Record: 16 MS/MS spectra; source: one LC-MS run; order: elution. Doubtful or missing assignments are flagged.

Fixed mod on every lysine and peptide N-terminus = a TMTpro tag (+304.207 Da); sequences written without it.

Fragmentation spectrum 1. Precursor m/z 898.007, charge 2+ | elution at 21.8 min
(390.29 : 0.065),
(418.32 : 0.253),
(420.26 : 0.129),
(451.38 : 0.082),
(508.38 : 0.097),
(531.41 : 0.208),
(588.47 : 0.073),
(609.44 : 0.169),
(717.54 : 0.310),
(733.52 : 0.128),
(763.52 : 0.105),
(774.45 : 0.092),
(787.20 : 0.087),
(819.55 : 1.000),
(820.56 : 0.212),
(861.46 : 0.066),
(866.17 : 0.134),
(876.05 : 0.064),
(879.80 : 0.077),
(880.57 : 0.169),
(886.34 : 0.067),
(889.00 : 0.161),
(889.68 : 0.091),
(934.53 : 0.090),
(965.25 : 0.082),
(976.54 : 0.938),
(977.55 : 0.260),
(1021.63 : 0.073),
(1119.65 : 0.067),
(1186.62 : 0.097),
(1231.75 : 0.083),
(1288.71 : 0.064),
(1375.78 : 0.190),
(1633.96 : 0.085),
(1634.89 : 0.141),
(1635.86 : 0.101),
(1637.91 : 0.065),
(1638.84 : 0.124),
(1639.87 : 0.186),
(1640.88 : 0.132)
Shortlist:
- DSGPLSDPITGK | 99%
Modified residues: only the fixed ones
Formula: C66[13C]14H133N15[15N]4O26
Cleavages seen: 9 of 11
Measured neutral mass: 1793.999 Da
Identified fragments: {"b1": 420.26, "y1": 451.38, "y2": 508.38, "y3": 609.44, "b5": 774.45, "y5": 819.55, "y5 isotope": 820.56, "b6": 861.46, "precursor-H2O++": 889.00, "y6": 934.53, "b7": 976.54, "b7 isotope": 977.55, "y7": 1021.63, "b9": 1186.62, "y9": 1231.75, "y10": 1288.71, "y11": 1375.78}

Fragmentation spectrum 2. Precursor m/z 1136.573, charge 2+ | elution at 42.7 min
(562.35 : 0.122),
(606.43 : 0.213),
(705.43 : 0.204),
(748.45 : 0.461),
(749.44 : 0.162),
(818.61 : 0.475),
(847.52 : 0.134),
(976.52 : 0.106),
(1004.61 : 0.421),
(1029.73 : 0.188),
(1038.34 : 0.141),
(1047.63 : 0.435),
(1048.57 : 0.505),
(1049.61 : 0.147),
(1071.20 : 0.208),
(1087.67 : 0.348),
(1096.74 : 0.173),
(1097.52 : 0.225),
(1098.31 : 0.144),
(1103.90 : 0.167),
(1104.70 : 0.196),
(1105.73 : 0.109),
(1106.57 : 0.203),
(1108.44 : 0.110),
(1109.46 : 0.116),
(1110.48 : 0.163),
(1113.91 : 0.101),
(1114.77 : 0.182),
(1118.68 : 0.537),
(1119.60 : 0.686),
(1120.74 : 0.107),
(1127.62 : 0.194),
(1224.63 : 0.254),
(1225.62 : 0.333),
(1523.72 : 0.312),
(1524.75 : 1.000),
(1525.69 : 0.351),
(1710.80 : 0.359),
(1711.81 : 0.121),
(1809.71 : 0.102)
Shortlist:
- GTVGEPTYDAEFQHFLR as its M+1 isotope | 90%
Modified residues: only the fixed ones
Formula: C97[13C]7H152N24[15N]2O31
Cleavages seen: 6 of 16
Measured neutral mass: 2271.131 Da (M+1 peak)
Identified fragments: {"b3": 562.35, "b5": 748.45, "b5 isotope": 749.44, "y6": 847.52, "y7": 976.52, "y8": 1047.63, "b8": 1109.46, "b9": 1224.63, "y12": 1523.72}

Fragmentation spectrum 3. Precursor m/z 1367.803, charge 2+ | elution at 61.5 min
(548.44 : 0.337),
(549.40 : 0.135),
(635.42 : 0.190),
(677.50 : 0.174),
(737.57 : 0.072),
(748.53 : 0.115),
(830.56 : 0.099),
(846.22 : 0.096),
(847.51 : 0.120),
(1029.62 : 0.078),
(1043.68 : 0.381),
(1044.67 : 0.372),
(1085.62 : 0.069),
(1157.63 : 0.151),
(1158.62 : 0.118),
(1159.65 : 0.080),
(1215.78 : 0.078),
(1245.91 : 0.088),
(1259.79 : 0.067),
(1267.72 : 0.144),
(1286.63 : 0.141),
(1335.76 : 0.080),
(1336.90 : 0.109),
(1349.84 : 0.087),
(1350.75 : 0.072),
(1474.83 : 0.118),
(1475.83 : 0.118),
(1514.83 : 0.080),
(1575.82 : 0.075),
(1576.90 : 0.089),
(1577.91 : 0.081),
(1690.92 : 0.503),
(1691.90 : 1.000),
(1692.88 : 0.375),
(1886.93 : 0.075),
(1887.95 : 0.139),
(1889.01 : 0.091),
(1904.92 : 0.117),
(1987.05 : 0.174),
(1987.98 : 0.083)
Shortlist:
- KYEQGFITDPVVLSPK as its M+1 isotope | 98%
Modified residues: only the fixed ones
Formula: C109[13C]21H208N22[15N]6O34
Cleavages seen: 10 of 15
Measured neutral mass: 2733.591 Da (M+1 peak)
Identified fragments: {"y2": 548.44, "y2 isotope": 549.40, "y3": 635.42, "b1": 737.57, "y4": 748.53, "y5-NH3": 830.56, "b9++": 846.22, "y5": 847.51, "b3": 1029.62, "y7": 1043.68, "b4": 1157.63, "y9": 1259.79, "b7": 1474.83, "b7 isotope": 1475.83, "b8": 1575.82, "y12": 1576.90, "y12 isotope": 1577.91, "b9": 1690.92, "b11": 1886.93}

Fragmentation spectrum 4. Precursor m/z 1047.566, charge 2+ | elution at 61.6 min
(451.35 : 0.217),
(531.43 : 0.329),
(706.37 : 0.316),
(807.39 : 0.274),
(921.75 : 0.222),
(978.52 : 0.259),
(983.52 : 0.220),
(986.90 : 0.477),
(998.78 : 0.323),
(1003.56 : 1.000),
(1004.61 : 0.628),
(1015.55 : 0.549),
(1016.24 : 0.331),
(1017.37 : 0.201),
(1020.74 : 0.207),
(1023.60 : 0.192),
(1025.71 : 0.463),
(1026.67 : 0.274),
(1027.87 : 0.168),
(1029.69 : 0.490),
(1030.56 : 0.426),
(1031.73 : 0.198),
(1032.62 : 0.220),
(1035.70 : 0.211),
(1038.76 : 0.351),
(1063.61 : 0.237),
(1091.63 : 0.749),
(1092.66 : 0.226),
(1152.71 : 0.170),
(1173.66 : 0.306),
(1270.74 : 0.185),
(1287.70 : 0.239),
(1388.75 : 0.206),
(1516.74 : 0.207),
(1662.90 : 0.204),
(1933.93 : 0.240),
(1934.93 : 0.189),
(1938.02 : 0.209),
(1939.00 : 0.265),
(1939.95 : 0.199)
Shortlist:
- SSVTNQGLPVTPTFWR | 90%
Modified residues: only the fixed ones
Formula: C89[13C]7H149N23[15N]2O27
Cleavages seen: 6 of 15
Measured neutral mass: 2093.117 Da
Identified fragments: {"a2": 451.35, "y5": 706.37, "y6": 807.39, "b7": 978.52, "y8": 1003.56, "y8 isotope": 1004.61, "precursor-H2O++": 1038.76, "a8": 1063.61, "b8": 1091.63, "b8 isotope": 1092.66, "y10": 1173.66, "b10-NH3": 1270.74, "b10": 1287.70, "b11": 1388.75, "y13": 1516.74}

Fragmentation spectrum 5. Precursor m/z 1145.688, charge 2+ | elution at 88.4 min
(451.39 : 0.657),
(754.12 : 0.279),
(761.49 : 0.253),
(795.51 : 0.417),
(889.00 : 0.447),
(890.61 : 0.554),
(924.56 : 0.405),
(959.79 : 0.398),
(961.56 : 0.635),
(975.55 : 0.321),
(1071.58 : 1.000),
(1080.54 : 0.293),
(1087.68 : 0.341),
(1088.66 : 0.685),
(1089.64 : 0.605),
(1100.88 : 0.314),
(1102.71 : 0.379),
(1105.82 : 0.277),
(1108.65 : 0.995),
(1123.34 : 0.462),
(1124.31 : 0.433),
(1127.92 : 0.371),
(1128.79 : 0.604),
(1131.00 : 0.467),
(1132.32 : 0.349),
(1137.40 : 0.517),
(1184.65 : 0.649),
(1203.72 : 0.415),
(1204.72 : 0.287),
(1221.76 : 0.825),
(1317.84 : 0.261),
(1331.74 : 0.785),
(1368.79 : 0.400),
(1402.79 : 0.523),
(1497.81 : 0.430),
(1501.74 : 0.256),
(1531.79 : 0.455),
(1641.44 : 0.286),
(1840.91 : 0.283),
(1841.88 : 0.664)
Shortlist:
- TQGLRDIPSLVVAGQK | 30%
- VVAEVGDIPTVLVQN(+0.98)K | 15%
- VVAEVGDIPTVLVQNK as its M+1 isotope | 10%
Measured neutral mass: 2289.361 Da
Identified fragments under the best match: {"y1": 451.39, "b6": 975.55, "b7-NH3": 1071.58, "b7": 1088.66, "y8": 1105.82}

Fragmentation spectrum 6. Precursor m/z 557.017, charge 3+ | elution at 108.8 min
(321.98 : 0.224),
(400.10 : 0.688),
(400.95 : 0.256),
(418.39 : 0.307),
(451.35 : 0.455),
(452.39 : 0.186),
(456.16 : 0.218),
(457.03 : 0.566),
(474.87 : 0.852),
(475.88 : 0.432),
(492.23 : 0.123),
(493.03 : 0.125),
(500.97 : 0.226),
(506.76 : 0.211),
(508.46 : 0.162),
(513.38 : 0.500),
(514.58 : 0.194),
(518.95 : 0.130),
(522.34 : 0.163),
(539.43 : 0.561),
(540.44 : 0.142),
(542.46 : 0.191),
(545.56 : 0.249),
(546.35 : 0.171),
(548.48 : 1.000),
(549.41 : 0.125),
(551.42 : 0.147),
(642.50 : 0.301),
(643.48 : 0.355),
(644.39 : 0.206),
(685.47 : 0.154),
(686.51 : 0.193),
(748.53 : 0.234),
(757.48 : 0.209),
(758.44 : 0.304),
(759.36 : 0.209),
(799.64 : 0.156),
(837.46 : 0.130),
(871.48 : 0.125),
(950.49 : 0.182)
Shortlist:
- LGPLLLDPSLAVR as its M+1 isotope | 75%
Measured neutral mass: 1668.029 Da (M+1 peak)
Identified fragments: {"y6++": 321.98, "b1": 418.39, "y9++": 492.23, "y5": 545.56, "y6": 642.50, "b4": 685.47, "y7": 757.48}

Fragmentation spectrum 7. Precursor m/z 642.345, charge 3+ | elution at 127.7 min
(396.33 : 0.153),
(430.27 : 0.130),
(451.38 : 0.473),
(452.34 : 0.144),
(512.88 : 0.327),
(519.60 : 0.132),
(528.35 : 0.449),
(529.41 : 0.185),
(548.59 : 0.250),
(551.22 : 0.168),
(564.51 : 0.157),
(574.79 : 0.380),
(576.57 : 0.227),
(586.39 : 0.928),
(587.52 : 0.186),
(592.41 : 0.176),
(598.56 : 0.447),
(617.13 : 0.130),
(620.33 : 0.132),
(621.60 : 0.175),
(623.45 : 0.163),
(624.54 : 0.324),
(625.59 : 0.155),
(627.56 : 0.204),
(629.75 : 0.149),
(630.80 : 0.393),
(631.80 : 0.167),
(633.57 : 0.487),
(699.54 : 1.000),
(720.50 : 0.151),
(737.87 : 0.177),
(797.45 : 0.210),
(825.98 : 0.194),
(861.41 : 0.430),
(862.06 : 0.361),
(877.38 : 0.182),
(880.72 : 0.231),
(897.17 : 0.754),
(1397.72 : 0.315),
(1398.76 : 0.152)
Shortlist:
- LAMQEFM(+15.99)ILPVGAAN | 60%
Measured neutral mass: 1924.013 Da
Identified fragments: {"b6++": 512.88, "y6": 528.35, "y6 isotope": 529.41, "b7++": 586.39, "a3": 592.41, "b3": 620.33, "b9++": 699.54, "a4": 720.50, "b11++": 797.45, "b12++": 825.98, "b13++": 861.41, "b5": 877.38, "b14++": 897.17, "b9": 1397.72, "b9 isotope": 1398.76}

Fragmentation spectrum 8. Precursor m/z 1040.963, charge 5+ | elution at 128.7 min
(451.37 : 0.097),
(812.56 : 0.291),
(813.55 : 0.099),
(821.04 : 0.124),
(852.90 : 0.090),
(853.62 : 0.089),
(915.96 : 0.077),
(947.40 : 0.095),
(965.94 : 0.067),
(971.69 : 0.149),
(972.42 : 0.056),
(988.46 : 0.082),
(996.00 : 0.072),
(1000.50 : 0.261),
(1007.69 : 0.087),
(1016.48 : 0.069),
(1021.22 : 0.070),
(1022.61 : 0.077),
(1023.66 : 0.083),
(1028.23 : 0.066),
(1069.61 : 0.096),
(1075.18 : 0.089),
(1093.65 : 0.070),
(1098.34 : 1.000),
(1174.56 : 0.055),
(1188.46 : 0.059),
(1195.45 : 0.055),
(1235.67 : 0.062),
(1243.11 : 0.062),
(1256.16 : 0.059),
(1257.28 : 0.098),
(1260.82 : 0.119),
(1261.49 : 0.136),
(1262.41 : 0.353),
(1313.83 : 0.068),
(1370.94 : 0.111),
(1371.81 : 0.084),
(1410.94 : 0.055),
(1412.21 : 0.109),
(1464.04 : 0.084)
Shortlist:
- VLQN(+0.98)GGDKLETMPLYLEDDIRPDIKDDIYDPTYK | 35%
- VLQNGGDKLETMPLYLEDDIRPDIKDDIYDPTYK as its M+1 isotope | 25%
Measured neutral mass: 5199.779 Da
Identified fragments under the best match: {"y1": 451.37, "y4": 812.56, "y4 isotope": 813.55, "b23+++": 1075.18, "b17++": 1256.16, "y26+++": 1260.82, "b18++": 1313.83, "b30+++": 1464.04}

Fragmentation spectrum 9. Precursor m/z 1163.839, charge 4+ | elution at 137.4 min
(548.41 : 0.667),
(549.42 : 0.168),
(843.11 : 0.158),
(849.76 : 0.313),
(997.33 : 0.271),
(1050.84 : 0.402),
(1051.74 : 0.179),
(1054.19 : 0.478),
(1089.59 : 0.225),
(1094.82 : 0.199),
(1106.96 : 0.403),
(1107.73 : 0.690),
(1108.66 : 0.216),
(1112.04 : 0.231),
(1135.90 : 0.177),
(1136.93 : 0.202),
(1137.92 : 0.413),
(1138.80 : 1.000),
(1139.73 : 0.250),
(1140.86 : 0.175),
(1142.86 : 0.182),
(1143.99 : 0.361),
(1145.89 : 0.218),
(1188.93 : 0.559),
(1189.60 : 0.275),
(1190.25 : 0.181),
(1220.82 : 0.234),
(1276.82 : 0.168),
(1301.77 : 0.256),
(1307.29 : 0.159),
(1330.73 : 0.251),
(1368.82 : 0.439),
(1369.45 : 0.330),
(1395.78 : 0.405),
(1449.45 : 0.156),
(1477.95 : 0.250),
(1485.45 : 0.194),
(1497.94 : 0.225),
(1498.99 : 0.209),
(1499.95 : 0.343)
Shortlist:
- YPVKPEEMDWSELYPEFFAPLTQNQSHDDPK as its M+2 isotope | 40%
- YPVKPEEMDWSELYPEFFAPLTQN(+0.98)QSHDDPK as its M+1 isotope | 10%
Measured neutral mass: 4651.327 Da (M+2 peak)
Identified fragments under the best match: {"y2": 548.41, "y2 isotope": 549.42, "b9++": 849.76, "b12++": 1050.84, "y16++": 1089.59, "b13++": 1106.96, "y17++": 1137.92, "b14++": 1188.93, "b16++": 1301.77}

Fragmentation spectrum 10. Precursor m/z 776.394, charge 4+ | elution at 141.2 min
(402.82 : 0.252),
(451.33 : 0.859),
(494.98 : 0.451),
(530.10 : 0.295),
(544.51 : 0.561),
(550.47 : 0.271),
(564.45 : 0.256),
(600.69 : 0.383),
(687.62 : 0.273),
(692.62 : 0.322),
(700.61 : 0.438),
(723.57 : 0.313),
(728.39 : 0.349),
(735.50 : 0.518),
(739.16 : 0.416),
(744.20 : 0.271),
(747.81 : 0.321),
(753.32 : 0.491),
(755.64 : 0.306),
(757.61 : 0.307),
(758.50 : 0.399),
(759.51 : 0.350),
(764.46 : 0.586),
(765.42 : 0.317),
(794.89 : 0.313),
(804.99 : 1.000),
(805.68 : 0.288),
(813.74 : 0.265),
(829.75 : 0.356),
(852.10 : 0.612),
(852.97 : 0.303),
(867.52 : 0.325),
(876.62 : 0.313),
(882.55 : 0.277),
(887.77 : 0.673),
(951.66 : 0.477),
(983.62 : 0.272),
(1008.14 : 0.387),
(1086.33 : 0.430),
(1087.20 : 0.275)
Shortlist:
- DPTSLLGVLQAEADSTSEGLEDAVHSR as its M+1 isotope | 80%
Measured neutral mass: 3101.547 Da (M+1 peak)
Identified fragments: {"y16++": 852.10, "y17++": 887.77, "y18++": 951.66, "y9": 983.62, "y19++": 1008.14, "y21++": 1086.33}

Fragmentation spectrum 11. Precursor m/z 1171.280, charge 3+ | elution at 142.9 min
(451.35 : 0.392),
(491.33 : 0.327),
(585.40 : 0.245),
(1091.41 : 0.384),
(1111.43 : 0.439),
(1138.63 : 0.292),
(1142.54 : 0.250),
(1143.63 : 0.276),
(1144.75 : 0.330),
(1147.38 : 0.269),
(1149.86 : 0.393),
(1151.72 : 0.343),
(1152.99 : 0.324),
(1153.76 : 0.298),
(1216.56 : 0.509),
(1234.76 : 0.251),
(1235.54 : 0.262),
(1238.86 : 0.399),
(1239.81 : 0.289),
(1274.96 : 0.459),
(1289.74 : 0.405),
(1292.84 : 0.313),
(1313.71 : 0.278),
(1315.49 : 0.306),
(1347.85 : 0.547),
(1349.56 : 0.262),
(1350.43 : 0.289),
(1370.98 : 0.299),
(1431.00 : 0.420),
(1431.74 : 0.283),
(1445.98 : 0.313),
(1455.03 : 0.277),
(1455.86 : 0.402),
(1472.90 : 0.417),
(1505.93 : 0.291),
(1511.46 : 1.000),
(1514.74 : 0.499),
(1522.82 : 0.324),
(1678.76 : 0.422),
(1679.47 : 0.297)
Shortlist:
- WPGSSLYYEVEILSHDSTSQLYTVK as its M+1 isotope | 80%
Measured neutral mass: 3510.818 Da (M+1 peak)
Identified fragments: {"y1": 451.35, "b1": 491.33, "b16++": 1091.41, "y7": 1142.54, "b20++": 1292.84, "y9-NH3": 1313.71, "b21++": 1349.56, "b22++": 1431.00, "y10": 1445.98}

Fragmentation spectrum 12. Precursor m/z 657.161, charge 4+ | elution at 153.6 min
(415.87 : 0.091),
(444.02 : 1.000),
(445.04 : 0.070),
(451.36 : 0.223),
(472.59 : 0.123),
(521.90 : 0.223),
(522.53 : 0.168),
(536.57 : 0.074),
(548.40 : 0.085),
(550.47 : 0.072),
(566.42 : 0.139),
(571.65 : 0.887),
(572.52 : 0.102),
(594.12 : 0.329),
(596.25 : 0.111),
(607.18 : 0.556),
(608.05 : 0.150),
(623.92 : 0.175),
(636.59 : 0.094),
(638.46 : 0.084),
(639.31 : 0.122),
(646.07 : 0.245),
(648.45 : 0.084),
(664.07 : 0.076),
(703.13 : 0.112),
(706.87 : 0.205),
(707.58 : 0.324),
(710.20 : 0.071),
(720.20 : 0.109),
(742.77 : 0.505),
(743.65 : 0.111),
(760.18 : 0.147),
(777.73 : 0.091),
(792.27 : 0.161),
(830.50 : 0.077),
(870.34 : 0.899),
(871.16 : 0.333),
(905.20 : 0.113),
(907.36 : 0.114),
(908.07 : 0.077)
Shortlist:
- VPMVVLQDILAVRPPQIK as its M+1 isotope | 90%
Modified residues: only the fixed ones
Formula: C109[13C]14H212N26[15N]4O29S
Cleavages seen: 8 of 17
Measured neutral mass: 2624.615 Da (M+1 peak)
Identified fragments: {"y5++": 444.02, "y1": 451.36, "y6++": 521.90, "b7++": 536.57, "y7++": 571.65, "y8++": 607.18, "b10++": 706.87, "y10++": 720.20, "b11++": 742.77, "y11++": 777.73, "b12++": 792.27, "b5": 830.50, "b13++": 870.34}

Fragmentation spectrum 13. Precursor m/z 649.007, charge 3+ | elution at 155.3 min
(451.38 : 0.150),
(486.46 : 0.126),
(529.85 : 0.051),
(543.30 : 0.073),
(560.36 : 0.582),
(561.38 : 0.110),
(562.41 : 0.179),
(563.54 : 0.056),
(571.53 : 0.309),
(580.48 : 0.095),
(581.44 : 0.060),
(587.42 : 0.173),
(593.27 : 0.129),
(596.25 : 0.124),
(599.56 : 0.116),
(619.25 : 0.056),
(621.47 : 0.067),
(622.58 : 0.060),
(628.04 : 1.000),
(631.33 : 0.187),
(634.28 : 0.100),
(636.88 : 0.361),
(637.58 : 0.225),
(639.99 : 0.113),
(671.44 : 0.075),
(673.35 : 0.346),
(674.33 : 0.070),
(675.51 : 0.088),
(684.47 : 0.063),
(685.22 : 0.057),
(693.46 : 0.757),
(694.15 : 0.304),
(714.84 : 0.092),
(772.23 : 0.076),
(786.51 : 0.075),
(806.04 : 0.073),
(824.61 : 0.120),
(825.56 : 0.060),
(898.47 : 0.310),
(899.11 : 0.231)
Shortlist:
- DFGSIFSTLLPGANAM | 90%
Modified residues: only the fixed ones
Formula: C82[13C]7H138N18[15N]2O26S
Cleavages seen: 6 of 15
Measured neutral mass: 1943.999 Da
Identified fragments: {"y6-NH3": 543.30, "y6": 560.36, "y6 isotope": 561.38, "b8-H2O++": 571.53, "b8++": 580.48, "b9-H2O++": 628.04, "b9++": 636.88, "y7": 673.35, "y7 isotope": 674.33, "b10-H2O++": 684.47, "b10++": 693.46, "y8": 786.51, "b13++": 806.04, "b5": 824.61, "b5 isotope": 825.56, "b15++": 898.47}

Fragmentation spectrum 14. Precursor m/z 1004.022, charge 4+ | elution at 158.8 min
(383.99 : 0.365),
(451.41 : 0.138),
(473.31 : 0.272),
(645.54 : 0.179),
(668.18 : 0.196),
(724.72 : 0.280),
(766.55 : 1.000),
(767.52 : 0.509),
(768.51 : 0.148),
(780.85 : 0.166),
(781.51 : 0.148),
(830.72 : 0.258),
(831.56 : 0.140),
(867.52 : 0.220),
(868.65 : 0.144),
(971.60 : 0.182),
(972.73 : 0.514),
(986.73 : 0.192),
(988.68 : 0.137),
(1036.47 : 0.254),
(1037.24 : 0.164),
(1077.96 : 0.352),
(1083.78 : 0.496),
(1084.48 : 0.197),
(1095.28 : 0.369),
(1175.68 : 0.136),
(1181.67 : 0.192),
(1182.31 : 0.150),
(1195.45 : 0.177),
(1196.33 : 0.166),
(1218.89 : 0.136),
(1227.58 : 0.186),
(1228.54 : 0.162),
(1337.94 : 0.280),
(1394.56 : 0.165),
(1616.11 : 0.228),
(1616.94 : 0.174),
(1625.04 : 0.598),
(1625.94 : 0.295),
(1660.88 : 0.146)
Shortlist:
- ILNPDNSFEILVDQSVVNSGNLLNDMTPPVNPSR | 60%
Measured neutral mass: 4012.059 Da
Identified fragments: {"y7++": 383.99, "y4": 473.31, "b3": 645.54, "b9++": 668.18, "y7": 766.55, "y7 isotope": 767.52, "b12++": 830.72, "y8": 867.52, "y8 isotope": 868.65, "b6": 971.60, "b19++": 1195.45, "y11": 1227.58, "y11 isotope": 1228.54, "y15": 1625.04, "y15 isotope": 1625.94}

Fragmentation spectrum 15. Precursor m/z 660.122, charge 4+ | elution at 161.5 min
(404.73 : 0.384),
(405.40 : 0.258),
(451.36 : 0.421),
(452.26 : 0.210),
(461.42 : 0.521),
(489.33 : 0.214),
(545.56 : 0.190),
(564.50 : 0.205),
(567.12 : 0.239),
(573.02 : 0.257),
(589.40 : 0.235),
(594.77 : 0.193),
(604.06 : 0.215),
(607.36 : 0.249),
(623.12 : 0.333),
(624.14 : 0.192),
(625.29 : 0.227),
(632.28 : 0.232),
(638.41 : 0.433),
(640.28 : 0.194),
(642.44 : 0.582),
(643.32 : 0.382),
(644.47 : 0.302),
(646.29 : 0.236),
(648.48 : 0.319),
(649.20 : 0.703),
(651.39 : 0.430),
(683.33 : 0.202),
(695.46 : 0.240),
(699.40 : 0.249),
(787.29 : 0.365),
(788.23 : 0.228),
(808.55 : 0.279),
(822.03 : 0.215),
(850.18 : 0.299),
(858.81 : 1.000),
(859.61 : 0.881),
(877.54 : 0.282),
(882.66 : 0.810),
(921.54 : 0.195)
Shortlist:
- TAAFLLPILSQIYSDGPGEALR as its M+1 isotope | 90%
Modified residues: only the fixed ones
Formula: C115[13C]7H195N27[15N]2O35
Cleavages seen: 9 of 21
Measured neutral mass: 2636.459 Da (M+1 peak)
Identified fragments: {"y9++": 451.36, "y5": 545.56, "y11++": 589.40, "y6-NH3": 625.29, "y6": 642.44, "b4": 695.46, "y7": 699.40, "b12++": 787.29, "b5": 808.55, "y16++": 858.81, "b6": 921.54}

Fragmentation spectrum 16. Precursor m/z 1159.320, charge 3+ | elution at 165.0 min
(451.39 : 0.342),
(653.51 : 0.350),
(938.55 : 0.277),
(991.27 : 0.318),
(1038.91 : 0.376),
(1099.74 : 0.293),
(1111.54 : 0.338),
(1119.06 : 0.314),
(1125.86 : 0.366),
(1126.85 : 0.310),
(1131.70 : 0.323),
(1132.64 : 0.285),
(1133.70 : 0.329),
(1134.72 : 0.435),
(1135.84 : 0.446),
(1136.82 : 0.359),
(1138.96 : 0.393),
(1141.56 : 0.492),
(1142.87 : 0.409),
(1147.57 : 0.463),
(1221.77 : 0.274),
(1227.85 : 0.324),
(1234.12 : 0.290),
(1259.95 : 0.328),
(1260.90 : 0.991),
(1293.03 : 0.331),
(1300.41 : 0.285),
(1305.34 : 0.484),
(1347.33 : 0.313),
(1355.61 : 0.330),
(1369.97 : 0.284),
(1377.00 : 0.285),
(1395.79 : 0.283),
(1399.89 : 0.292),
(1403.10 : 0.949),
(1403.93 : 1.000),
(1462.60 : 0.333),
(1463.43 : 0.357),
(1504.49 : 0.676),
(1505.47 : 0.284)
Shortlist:
- VIQGLYSGVTTVELDTLAAETAATLTTK as its M+1 isotope | 35%
- VIQ(+0.98)GLYSGVTTVELDTLAAETAATLTTK | 25%
Measured neutral mass: 3474.938 Da (M+1 peak)
Identified fragments under the best match: {"y1": 451.39, "y3": 653.51, "y6": 938.55, "b16++": 991.27, "b19++": 1119.06, "b9": 1221.77, "b21++": 1234.12, "b24++": 1355.61, "a11": 1395.79, "b26++": 1462.60}

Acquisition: Origin (species): Homo sapiens. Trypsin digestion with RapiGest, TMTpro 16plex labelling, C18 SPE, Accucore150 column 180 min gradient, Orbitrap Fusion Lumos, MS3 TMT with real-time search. Sample details: strain: HEK293T; material: cultured cells; extract: AHA-labelled newly synthesized proteins, streptavidin enrichment. The peptides result from digestion with trypsin. Data were collected with CID fragmentation on Orbitrap Fusion Lumos. MS2 resolution: low (0.5 m/z tolerance).